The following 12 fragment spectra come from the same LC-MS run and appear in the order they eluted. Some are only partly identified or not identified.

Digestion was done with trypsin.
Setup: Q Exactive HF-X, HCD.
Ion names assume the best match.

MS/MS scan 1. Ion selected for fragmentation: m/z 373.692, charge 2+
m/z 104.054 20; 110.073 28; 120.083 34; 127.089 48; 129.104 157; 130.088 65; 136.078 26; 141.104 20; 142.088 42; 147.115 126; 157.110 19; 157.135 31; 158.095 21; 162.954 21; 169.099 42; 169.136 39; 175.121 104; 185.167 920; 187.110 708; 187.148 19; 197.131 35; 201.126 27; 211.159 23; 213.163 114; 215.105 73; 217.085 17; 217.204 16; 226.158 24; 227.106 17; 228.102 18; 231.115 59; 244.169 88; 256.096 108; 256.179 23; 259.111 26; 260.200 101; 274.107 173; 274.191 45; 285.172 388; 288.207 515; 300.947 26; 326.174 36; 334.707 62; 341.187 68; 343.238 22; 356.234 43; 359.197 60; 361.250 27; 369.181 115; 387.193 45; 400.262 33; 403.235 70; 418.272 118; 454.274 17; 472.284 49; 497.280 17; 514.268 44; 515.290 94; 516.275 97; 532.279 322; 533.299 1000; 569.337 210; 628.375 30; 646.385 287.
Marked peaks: no assignments
Peptide call: not identified

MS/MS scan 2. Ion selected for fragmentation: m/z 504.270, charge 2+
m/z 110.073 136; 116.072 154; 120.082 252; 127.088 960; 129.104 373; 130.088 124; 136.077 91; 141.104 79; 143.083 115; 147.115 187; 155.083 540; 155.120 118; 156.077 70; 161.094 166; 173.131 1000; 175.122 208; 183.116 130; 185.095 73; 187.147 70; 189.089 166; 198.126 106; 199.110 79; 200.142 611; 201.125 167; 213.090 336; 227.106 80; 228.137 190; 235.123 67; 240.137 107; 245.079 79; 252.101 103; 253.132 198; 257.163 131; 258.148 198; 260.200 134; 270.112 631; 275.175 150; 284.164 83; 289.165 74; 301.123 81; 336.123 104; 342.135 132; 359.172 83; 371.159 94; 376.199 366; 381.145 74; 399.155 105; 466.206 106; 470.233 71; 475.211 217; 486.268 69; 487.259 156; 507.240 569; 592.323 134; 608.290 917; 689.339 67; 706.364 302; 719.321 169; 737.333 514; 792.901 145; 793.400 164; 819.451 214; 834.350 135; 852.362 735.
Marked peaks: 129.104 y1-18 | 130.088 y1-17 | 147.115 y1 | 161.094 a2 | 189.089 b2 | 260.200 y2 | 284.164 b3-18 | 592.323 y5 | 689.339 y6-17 | 706.364 y6 | 819.451 y7
Peptide call: STLNSMNLK, highly likely
Backbone bonds with an ion: 5 of 8

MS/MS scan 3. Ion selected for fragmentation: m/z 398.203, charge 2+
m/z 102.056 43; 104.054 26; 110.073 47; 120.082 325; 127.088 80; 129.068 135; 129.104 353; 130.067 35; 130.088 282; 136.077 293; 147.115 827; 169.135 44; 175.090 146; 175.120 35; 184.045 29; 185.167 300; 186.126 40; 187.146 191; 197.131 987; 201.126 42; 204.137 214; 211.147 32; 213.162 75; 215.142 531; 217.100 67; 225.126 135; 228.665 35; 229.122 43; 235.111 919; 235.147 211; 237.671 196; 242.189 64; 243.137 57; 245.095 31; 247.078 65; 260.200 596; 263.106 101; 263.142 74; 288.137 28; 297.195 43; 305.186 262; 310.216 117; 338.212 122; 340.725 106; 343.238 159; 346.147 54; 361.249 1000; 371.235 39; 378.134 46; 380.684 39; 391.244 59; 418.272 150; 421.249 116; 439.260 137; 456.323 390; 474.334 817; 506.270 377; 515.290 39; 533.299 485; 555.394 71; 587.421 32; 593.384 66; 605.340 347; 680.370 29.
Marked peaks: 120.082 imm F | 129.104 y1-18 | 130.088 y1-17 | 147.115 y1 | 186.126 y2-18 | 201.126 y4-17^2 | 204.137 y2 | 235.111 a2 | 245.095 b2-18 | 263.106 b2 | 305.186 y3 | 378.134 b3 | 418.272 y4 | 515.290 y5-18 | 533.299 y5 | 680.370 y6
Peptide call: DFDLTGK, highly likely
Backbone bonds with an ion: 6 of 6

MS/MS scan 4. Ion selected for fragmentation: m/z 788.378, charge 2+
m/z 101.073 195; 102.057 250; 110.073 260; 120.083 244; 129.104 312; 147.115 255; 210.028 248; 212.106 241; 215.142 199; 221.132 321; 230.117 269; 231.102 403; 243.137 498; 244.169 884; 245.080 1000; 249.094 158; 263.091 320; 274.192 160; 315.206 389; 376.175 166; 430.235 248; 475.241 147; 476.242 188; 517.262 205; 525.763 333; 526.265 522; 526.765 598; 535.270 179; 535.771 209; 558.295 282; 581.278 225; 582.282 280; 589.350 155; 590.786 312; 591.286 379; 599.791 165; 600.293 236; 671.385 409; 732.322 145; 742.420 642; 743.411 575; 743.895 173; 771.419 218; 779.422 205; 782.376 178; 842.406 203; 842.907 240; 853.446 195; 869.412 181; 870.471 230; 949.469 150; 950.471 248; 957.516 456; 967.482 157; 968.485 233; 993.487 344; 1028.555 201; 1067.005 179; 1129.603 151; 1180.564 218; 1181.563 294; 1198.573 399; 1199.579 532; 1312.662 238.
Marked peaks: no assignments
Peptide call: unidentified

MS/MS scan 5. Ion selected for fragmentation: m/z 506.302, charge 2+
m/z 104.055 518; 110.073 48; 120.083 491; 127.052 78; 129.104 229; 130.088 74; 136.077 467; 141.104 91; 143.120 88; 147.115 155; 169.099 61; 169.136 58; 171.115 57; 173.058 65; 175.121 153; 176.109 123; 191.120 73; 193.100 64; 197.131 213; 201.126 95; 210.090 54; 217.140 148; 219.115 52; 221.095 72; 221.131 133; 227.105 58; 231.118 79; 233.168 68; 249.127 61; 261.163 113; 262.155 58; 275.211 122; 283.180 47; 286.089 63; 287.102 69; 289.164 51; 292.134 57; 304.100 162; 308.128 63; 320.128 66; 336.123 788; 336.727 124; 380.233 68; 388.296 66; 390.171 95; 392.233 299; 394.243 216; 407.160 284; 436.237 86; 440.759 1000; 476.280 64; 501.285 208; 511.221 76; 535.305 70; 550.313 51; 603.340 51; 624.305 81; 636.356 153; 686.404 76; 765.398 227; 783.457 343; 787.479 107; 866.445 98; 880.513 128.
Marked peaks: 120.083 imm F | 129.104 y1-18 | 130.088 y1-17 | 147.115 y1 | 275.211 y2 | 388.296 y3 | 511.221 b4 | 624.305 b5
Peptide call: FSEFLLKK, about even
Probable second peptide in the scan: FTETVFNR (2+), giving 175.121 y1 | 249.127 b2 | 289.164 y2 | 436.237 y3 | 535.305 y4 | 636.356 y5 | 765.398 y6 | 866.445 y7

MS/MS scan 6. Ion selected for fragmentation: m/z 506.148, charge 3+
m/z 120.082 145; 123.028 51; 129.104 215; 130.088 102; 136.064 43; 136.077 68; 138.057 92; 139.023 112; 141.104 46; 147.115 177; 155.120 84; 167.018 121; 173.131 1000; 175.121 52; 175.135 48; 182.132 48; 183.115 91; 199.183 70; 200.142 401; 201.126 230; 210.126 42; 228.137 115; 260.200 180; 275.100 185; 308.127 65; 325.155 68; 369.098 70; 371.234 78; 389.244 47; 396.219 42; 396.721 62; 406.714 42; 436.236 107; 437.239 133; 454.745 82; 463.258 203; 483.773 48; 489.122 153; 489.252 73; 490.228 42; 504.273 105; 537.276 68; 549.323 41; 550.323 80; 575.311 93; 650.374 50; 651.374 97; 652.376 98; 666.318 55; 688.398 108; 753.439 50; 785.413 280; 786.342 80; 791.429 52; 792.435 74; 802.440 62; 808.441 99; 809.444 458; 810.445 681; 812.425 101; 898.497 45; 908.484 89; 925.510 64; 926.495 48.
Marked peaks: no assignments
Peptide call: unassigned

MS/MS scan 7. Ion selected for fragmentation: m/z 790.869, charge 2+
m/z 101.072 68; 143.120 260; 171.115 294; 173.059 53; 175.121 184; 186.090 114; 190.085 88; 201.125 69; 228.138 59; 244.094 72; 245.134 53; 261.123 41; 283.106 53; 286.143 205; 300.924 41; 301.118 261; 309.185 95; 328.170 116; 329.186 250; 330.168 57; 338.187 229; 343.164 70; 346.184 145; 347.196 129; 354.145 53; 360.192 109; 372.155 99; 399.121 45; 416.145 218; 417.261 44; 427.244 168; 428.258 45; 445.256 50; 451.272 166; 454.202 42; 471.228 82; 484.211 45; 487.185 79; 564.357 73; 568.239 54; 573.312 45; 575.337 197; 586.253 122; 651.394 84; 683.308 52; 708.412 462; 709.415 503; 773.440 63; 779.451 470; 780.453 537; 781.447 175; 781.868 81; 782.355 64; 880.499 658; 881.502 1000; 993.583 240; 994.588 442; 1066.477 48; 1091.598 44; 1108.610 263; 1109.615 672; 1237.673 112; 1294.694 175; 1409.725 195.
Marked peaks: 101.072 a1 | 186.090 b2 | 782.355 p-17^2 | 1066.477 y9
Peptide call: QGTDLSEWSDISDK, less likely

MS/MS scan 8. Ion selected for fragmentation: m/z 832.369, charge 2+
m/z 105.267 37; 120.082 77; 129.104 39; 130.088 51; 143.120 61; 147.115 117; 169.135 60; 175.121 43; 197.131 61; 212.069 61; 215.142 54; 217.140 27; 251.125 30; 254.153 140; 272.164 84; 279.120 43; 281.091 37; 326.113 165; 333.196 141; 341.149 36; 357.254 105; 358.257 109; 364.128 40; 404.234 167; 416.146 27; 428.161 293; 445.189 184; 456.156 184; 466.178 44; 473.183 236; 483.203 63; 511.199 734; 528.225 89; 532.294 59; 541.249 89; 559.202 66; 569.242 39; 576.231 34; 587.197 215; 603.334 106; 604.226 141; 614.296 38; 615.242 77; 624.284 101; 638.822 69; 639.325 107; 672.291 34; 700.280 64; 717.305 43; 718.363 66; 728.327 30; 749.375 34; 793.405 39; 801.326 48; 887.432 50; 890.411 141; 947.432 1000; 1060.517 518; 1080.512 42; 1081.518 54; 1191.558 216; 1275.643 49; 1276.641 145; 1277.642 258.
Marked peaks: no assignments
Peptide call: no peptide assigned

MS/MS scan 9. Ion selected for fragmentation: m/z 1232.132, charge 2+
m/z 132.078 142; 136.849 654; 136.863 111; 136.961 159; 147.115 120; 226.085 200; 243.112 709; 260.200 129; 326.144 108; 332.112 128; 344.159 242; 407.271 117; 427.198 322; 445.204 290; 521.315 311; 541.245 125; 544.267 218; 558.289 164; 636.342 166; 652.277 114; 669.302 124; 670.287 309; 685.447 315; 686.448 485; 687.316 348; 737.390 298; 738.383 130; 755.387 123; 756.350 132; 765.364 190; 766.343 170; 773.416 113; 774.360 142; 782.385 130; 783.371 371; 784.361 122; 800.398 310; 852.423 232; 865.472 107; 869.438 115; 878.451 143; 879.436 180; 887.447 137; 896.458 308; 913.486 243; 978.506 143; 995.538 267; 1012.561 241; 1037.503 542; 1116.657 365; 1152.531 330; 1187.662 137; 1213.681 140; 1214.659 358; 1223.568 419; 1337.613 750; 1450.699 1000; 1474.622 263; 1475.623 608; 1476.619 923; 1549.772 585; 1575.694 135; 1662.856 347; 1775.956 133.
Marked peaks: 147.115 y1 | 226.085 b2-17 | 243.112 b2 | 260.200 y2 | 332.112 internal DTD | 344.159 b3 | 407.271 y3 | 427.198 b4-18 | 445.204 b4 | 541.245 b5-18 | 669.302 b6-18 | 670.287 b6-17 | 687.316 b6 | 738.383 y6 | 782.385 b7-18 | 783.371 b7-17 | 800.398 b7 | 896.458 b8-17 | 913.486 b8 | 995.538 b9-17 | 1012.561 b9
Peptide call: NQTTNQLLVLNADGQDTDDFIK, highly likely
Backbone bonds with an ion: 11 of 21; Protein match: UDP-N-acetylmuramoylalanine--D-glutamate ligase (murD, A0AB35FYL0)

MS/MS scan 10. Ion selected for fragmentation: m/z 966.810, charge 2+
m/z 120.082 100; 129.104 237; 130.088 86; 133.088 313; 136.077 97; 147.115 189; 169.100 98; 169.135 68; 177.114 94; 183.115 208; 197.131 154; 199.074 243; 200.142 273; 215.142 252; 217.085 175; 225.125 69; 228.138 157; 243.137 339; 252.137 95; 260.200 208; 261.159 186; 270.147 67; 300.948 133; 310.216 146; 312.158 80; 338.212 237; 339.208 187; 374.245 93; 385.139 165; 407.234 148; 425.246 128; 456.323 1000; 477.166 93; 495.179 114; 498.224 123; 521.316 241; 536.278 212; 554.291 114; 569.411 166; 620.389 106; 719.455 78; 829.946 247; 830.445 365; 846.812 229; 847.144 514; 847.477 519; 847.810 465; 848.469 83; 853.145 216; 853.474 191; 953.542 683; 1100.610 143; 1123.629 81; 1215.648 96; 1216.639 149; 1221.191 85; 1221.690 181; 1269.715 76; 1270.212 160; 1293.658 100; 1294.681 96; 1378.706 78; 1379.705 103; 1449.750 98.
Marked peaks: no assignments
Peptide call: no peptide assigned

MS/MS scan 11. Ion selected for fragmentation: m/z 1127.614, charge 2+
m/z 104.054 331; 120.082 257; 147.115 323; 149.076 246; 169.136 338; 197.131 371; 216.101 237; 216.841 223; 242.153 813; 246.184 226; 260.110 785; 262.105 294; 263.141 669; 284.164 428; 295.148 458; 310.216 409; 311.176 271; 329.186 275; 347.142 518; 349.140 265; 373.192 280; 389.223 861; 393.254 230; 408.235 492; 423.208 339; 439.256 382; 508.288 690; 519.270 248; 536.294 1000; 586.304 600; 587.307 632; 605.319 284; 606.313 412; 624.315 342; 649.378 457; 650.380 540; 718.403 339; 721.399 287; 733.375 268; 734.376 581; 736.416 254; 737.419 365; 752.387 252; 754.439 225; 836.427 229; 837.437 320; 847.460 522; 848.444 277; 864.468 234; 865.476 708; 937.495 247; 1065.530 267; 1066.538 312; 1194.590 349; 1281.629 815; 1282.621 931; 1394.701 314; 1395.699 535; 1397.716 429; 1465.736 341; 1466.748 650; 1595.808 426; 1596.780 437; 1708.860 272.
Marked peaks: no assignments
Peptide call: not identified

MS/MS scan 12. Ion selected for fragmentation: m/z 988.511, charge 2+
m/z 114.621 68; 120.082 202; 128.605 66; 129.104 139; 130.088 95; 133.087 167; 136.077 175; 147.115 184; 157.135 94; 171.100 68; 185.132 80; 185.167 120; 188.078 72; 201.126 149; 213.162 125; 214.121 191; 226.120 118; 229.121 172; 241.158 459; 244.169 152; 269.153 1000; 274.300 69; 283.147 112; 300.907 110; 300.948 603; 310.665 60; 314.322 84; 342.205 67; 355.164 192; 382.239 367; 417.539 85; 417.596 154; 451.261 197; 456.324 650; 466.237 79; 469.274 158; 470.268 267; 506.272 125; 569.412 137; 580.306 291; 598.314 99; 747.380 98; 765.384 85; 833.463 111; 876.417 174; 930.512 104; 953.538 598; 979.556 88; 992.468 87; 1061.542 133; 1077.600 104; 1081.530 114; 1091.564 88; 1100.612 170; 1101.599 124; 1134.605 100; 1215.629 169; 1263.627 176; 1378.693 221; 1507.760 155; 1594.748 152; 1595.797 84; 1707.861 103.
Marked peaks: no assignments
Peptide call: no reliable match